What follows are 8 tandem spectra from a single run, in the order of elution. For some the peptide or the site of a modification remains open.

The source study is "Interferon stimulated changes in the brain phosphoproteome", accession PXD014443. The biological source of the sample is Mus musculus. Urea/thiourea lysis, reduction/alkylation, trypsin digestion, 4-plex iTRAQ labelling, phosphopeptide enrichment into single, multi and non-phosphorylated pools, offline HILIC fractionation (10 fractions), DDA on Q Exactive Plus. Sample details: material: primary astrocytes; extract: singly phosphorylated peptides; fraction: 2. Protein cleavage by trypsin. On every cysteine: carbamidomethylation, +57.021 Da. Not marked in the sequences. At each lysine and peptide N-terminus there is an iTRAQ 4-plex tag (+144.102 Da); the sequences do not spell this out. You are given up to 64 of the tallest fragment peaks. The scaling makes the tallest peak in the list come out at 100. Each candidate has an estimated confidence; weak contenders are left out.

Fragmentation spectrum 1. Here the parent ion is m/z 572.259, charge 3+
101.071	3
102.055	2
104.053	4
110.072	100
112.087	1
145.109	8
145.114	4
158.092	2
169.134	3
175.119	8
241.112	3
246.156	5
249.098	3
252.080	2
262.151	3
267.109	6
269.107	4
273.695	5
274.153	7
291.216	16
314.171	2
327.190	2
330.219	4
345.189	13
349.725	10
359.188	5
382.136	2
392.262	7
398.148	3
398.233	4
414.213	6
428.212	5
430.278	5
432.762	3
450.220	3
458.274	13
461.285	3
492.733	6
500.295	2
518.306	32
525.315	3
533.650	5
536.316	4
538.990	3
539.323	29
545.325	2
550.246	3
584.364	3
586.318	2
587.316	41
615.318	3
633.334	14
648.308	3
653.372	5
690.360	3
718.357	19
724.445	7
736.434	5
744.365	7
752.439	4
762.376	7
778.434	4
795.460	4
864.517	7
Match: EAIEMHEN[Deamidated]GS[Phospho]TK
P(correct): 90%
Fragment ions:
| m/z | ion |
|---|---|
| 102.06 | imm. E |
| 104.05 | imm. M |
| 110.07 | imm. H |
| 145.11 | tag ion |
| 241.11 | internal MH-CO |
| 246.16 | a1 |
| 249.10 | internal HE-H2O |
| 267.11 | internal HE |
| 269.11 | internal MH |
| 274.15 | b1 |
| 291.22 | y1 |
| 314.17 | internal AIE |
| 345.19 | b2 |
| 382.14 | internal HEN[Deamidated] |
| 392.26 | y2 |
| 398.15 | internal EMH |
| 428.21 | b6^2 |
| 430.28 | a3 |
| 450.22 | y7-H3PO4^2 |
| 458.27 | b3 |
| 461.29 | y3-H3PO4 |
| 492.73 | b7^2 |
| 518.31 | y4-H3PO4 |
| 550.25 | b8^2 |
| 587.32 | b4 |
| 633.33 | y5-H3PO4 |
| 690.36 | a5 |
| 718.36 | b5 |
| 762.38 | y6-H3PO4 |

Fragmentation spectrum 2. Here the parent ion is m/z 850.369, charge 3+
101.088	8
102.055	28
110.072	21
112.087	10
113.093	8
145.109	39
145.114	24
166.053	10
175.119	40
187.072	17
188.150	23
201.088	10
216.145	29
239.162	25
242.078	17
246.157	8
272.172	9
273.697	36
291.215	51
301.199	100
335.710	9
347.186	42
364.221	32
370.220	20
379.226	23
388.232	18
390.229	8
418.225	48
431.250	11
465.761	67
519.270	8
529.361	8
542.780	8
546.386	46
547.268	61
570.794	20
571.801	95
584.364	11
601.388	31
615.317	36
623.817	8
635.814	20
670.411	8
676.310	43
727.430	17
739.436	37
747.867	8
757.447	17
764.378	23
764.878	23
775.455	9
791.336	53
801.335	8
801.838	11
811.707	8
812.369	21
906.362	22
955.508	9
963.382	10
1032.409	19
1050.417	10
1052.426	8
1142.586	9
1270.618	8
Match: AMAEEDN[Deamidated]GS[Phospho]IGEETDSSPGRK
P(correct): 90%
Fragment ions:
| m/z | ion |
|---|---|
| 102.06 | imm. E |
| 112.09 | imm. R-NH3 |
| 145.11 | tag ion |
| 187.07 | internal GE |
| 188.15 | a1 |
| 201.09 | internal AE |
| 216.15 | b1 |
| 291.22 | y1 |
| 301.20 | y4^2 |
| 335.71 | y5-H2O^2 |
| 347.19 | b2 |
| 379.23 | y6-H2O^2 |
| 388.23 | y6^2 |
| 390.23 | a3 |
| 418.23 | b3 |
| 519.27 | a4 |
| 547.27 | b4 |
| 584.36 | y4-NH3 |
| 601.39 | y4 |
| 670.41 | y5-H2O |
| 676.31 | b5 |
| 757.45 | y6-H2O |
| 775.46 | y6 |
| 791.34 | b6 |
| 906.36 | b7 |
| 963.38 | b8 |
| 1032.41 | b9-H3PO4 |

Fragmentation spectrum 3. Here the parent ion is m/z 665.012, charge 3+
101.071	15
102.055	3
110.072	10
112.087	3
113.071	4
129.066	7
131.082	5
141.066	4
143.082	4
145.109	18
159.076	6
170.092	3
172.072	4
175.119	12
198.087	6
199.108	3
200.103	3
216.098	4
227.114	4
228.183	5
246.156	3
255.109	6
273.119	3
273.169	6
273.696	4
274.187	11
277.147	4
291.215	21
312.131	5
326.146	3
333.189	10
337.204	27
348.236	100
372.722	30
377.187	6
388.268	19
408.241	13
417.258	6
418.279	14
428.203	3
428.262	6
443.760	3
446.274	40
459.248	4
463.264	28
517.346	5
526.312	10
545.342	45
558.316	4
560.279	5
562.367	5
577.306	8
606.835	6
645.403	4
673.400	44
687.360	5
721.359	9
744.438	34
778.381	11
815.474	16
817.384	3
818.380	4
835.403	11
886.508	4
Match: TSIVQAAAGGGTGGGSNN[Deamidated]GK
P(correct): 99%
Fragment ions:
| m/z | ion |
|---|---|
| 101.07 | imm. Q |
| 129.07 | internal AG |
| 131.08 | internal GT-CO |
| 141.07 | internal GT-H2O |
| 143.08 | internal AA |
| 145.11 | tag ion |
| 159.08 | internal GT |
| 172.07 | internal GGG |
| 198.09 | internal GGT-H2O |
| 200.10 | internal QA |
| 216.10 | internal GGT |
| 246.16 | b1 |
| 273.12 | internal GGGT |
| 274.19 | y1-NH3 |
| 291.22 | y1 |
| 333.19 | b2 |
| 348.24 | y2 |
| 418.28 | a3 |
| 428.26 | b3-H2O |
| 446.27 | b3 |
| 463.26 | y3 |
| 517.35 | a4 |
| 545.34 | b4 |
| 560.28 | y4-NH3 |
| 577.31 | y4 |
| 645.40 | a5 |
| 673.40 | b5 |
| 721.36 | y6 |
| 744.44 | b6 |
| 778.38 | y7 |
| 815.47 | b7 |
| 817.38 | y8-H2O |
| 818.38 | y8-NH3 |
| 835.40 | y8 |
| 886.51 | b8 |

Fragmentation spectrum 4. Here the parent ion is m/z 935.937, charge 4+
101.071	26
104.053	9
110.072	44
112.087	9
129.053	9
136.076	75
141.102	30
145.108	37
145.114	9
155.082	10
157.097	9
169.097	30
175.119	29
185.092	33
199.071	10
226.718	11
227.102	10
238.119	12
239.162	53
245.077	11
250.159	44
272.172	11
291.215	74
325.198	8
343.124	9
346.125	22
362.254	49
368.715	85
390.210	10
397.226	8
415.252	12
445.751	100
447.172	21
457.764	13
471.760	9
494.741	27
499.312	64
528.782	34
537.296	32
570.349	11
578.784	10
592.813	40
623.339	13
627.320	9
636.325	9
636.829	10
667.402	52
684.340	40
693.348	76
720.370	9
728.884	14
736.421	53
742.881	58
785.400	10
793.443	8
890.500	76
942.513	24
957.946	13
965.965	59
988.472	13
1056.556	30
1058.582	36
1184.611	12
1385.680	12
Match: NRPETSLNQSNVTTEDMYTNGSPAPGS[Phospho]PAHAK selected as M+1
P(correct): 60%
Other candidates: NRPETSLNQSNVTTEDMYTN[Deamidated]GSPAPGS[Phospho]PAHAK (prob. 40%)
Fragment ions for the first candidate:
| m/z | ion |
|---|---|
| 101.07 | imm. Q |
| 104.05 | imm. M |
| 110.07 | imm. H |
| 112.09 | imm. R-NH3 |
| 136.08 | imm. Y |
| 141.10 | internal PA-CO |
| 145.11 | tag ion |
| 155.08 | internal PG |
| 157.10 | internal SP-CO |
| 169.10 | internal PA |
| 185.09 | internal SP |
| 227.10 | internal PE |
| 245.08 | internal ED |
| 250.16 | y3^2 |
| 291.22 | y1 |
| 346.13 | internal TED |
| 362.25 | y2 |
| 368.72 | y6-H3PO4^2 |
| 397.23 | y7-H3PO4^2 |
| 415.25 | b2 |
| 445.75 | y8-H3PO4^2 |
| 447.17 | internal TTED |
| 471.76 | b7^2 |
| 494.74 | y8^2 |
| 499.31 | y3 |
| 528.78 | b8^2 |
| 570.35 | y4 |
| 578.78 | y10^2 |
| 592.81 | b9^2 |
| 623.34 | b4-H2O |
| 627.32 | b10-H2O^2 |
| 636.33 | b10^2 |
| 636.83 | b10^2 iso1 |
| 667.40 | y5 |
| 684.34 | b11-H2O^2 |
| 693.35 | b11^2 |
| 736.42 | y6-H3PO4 |
| 742.88 | b12^2 |
| 793.44 | y7-H3PO4 |
| 890.50 | y8-H3PO4 |
| 942.51 | b7 |
| 965.97 | b16^2 |
| 988.47 | y8 |
| 1056.56 | b8 |
| 1058.58 | y10-H3PO4 |
| 1184.61 | b9 |
| 1385.68 | b11 |

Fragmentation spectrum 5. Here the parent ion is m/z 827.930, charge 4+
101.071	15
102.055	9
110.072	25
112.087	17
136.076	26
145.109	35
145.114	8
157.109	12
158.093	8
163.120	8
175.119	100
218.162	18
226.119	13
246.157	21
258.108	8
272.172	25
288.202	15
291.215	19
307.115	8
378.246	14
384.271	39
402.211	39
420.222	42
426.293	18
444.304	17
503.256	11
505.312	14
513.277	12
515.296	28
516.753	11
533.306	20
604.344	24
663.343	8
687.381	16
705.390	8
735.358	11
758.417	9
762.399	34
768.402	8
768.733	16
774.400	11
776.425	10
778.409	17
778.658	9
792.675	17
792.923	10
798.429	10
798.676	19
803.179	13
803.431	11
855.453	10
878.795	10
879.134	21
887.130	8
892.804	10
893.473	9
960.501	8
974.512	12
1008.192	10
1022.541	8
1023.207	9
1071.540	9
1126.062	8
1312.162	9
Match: TSSIATALNTSGAGGSRPAQAVRAS[Phospho]NPDLRR selected as M+2
P(correct): 35%
Other candidates: TSSIATALNTS[Phospho]GAGGSRPAQAVRASNPDLRR selected as M+2 (prob. 20%); TSSIATALNT[Phospho]SGAGGSRPAQAVRASNPDLRR selected as M+2 (prob. 15%); TSSIATALNTSGAGGS[Phospho]RPAQAVRASNPDLRR selected as M+2 (prob. 15%)
Fragment ions for the first candidate:
| m/z | ion |
|---|---|
| 101.07 | imm. Q |
| 112.09 | imm. R-NH3 |
| 145.11 | tag ion |
| 157.11 | y1-H2O |
| 158.09 | y1-NH3 |
| 175.12 | y1 |
| 218.16 | a1 |
| 246.16 | b1 |
| 402.21 | b3-H2O |
| 420.22 | b3 |
| 426.29 | y3-H2O |
| 444.30 | y3 |
| 505.31 | a4 |
| 515.30 | b4-H2O |
| 533.31 | b4 |
| 604.34 | b5 |
| 663.34 | y18^3 |
| 687.38 | b6-H2O |
| 705.39 | b6 |
| 758.42 | b7-H2O |
| 776.43 | b7 |
| 1022.54 | b21^2 |

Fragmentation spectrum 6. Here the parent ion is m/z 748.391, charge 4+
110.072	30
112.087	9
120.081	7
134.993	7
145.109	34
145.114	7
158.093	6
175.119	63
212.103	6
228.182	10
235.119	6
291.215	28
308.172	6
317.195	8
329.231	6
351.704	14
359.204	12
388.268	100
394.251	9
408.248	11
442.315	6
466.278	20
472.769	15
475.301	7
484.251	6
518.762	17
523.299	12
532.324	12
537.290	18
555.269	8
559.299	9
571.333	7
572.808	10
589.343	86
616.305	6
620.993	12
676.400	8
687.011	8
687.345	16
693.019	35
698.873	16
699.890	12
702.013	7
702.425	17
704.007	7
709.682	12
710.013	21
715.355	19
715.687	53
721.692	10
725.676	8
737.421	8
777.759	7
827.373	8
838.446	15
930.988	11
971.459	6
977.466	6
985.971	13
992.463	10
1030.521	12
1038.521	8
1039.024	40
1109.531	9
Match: SKES[Phospho]LQEAGKSDANTDLIGGSPK selected as M+2
P(correct): 85%
Other candidates: S[Phospho]KESLQEAGKSDANTDLIGGSPK selected as M+2 (prob. 10%)
Fragment ions for the first candidate:
| m/z | ion |
|---|---|
| 145.11 | tag ion |
| 291.22 | y1 |
| 317.20 | b3^2 |
| 351.70 | b4-H3PO4^2 |
| 388.27 | y2 |
| 408.25 | b5-H3PO4^2 |
| 475.30 | y3 |
| 532.32 | y4 |
| 571.33 | y5-H2O |
| 589.34 | y5 |
| 687.01 | b15^3 |
| 687.35 | b15^3 iso1 |
| 702.43 | y6 |

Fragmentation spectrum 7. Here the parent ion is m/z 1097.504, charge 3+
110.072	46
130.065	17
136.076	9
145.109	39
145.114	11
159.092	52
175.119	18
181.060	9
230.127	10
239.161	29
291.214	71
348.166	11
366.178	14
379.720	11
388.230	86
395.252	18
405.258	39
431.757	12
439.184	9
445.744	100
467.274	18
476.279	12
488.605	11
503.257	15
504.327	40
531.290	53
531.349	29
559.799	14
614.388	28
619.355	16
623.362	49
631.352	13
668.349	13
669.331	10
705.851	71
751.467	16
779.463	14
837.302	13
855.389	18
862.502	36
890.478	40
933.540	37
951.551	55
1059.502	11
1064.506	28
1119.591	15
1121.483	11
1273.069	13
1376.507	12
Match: KNTFTAWS[Phospho]EEDSDYEIDDRDVNK selected as M+1
P(correct): 55%
Other candidates: KNTFTAWSEEDS[Phospho]DYEIDDRDVNK selected as M+1 (prob. 30%); KNTFT[Phospho]AWSEEDSDYEIDDRDVNK selected as M+1 (prob. 10%)
Fragment ions for the first candidate:
| m/z | ion |
|---|---|
| 136.08 | imm. Y |
| 145.11 | tag ion |
| 159.09 | imm. W |
| 291.21 | y1 |
| 379.72 | y5-NH3^2 |
| 388.23 | y5^2 |
| 405.26 | y2 |
| 431.76 | b5-H2O^2 |
| 445.74 | y6^2 |
| 467.27 | b6-H2O^2 |
| 476.28 | b6^2 |
| 503.26 | y7^2 |
| 504.33 | y3 |
| 531.35 | b2 |
| 559.80 | y8^2 |
| 614.39 | b3-H2O |
| 619.36 | y4 |
| 668.35 | b9-H3PO4^2 |
| 705.85 | y10^2 |
| 751.47 | a4 |
| 779.46 | b4 |
| 855.39 | y13-H2O^2 |
| 862.50 | b5-H2O |
| 890.48 | y6 |
| 933.54 | b6-H2O |
| 951.55 | b6 |
| 1064.51 | precursor-H3PO4^3 |

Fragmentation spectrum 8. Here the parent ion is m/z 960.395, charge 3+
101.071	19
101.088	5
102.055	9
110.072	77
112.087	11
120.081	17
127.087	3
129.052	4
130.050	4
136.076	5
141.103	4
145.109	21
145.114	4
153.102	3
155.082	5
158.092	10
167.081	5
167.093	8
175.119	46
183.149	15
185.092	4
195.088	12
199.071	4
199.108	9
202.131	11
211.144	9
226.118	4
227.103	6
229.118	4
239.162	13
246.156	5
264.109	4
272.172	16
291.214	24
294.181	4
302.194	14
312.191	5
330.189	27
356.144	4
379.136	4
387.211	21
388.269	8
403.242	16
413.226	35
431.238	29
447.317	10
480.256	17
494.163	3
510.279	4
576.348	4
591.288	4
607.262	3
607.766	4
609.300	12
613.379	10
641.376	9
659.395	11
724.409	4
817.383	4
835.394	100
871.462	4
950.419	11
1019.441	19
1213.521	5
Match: GQTPLTEGS[Phospho]EDLDGHS[Phospho]DPEESFAR selected as M+1
P(correct): 75%
Other candidates: GQTPLT[Phospho]EGSEDLDGHS[Phospho]DPEESFAR selected as M+1 (prob. 20%)
Fragment ions for the first candidate:
| m/z | ion |
|---|---|
| 101.07 | imm. Q |
| 102.06 | imm. E |
| 110.07 | imm. H |
| 112.09 | imm. R-NH3 |
| 120.08 | imm. F |
| 145.11 | tag ion |
| 158.09 | y1-NH3 |
| 167.09 | internal GH-CO |
| 175.12 | y1 |
| 183.15 | internal PL-CO |
| 195.09 | internal GH |
| 199.11 | internal TP |
| 202.13 | b1 |
| 211.14 | internal PL |
| 227.10 | internal PE |
| 229.12 | internal DL |
| 246.16 | y2 |
| 294.18 | internal TPL-H2O |
| 302.19 | a2 |
| 312.19 | internal TPL |
| 330.19 | b2 |
| 356.14 | internal PEE |
| 403.24 | a3 |
| 413.23 | b3-H2O |
| 431.24 | b3 |
| 480.26 | y4 |
| 510.28 | b4-H2O |
| 591.29 | y5-H2O |
| 607.26 | y11-H3PO4^2 |
| 607.77 | y11-H3PO4^2 iso1 |
| 609.30 | y5 |
| 613.38 | a5 |
| 641.38 | b5 |
| 724.41 | b6-H2O |
| 817.38 | y7-H2O |
| 835.39 | y7 |
| 871.46 | b7 |
| 950.42 | y8 |
| 1019.44 | y9-H3PO4 |
| 1213.52 | y11-H3PO4 |